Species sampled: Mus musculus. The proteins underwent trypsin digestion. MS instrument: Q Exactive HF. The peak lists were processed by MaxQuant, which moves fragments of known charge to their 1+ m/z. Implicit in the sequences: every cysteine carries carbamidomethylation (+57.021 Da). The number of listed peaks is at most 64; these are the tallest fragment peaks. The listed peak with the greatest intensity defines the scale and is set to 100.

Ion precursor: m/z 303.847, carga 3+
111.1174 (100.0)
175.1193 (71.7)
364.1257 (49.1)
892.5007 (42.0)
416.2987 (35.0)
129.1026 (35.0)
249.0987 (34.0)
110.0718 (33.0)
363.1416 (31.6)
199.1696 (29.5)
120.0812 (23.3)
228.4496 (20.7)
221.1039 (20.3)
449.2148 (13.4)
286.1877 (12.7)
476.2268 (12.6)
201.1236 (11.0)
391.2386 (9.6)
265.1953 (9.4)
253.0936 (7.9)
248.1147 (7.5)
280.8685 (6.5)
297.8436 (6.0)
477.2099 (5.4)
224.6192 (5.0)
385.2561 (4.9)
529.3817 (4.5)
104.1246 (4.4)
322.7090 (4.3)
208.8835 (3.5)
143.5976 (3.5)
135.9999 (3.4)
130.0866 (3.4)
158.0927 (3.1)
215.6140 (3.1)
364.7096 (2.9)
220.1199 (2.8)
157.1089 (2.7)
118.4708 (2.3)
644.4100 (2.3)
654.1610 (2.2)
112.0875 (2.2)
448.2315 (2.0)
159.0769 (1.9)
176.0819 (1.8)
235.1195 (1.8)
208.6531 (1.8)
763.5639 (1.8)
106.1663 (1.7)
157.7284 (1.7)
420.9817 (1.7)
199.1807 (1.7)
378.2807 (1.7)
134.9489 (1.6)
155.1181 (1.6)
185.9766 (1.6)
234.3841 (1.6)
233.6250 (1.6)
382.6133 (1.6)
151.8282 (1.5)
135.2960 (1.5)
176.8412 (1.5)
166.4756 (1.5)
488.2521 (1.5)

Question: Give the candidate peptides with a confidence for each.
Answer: QHDLLKR [98%]

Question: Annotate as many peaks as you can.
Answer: 110.0718: immonium H, 112.0875: immonium R-NH3, 143.5976: y2-NH3²⁺, 157.1089: y1-H2O, 158.0927: y1-NH3, 175.1193: y1, 208.6531: y3²⁺, 248.1147: b2-H2O, 249.0987: b2-NH3, 253.0936: internal HD, 265.1953: y4²⁺, 286.1877: y2-NH3, 297.8436: parent-H2O³⁺, 322.7090: y5²⁺, 363.1416: b3-H2O, 364.1257: b3-NH3, 391.2386: y6²⁺, 416.2987: y3, 476.2268: b4-H2O, 477.2099: b4-NH3, 529.3817: y4, 644.4100: y5

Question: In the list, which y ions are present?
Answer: y1, y3, y4, y5 and y6.

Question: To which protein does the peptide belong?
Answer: Pericentriolar material 1 protein (Pcm1, Q9R0L6), residues 279 to 285.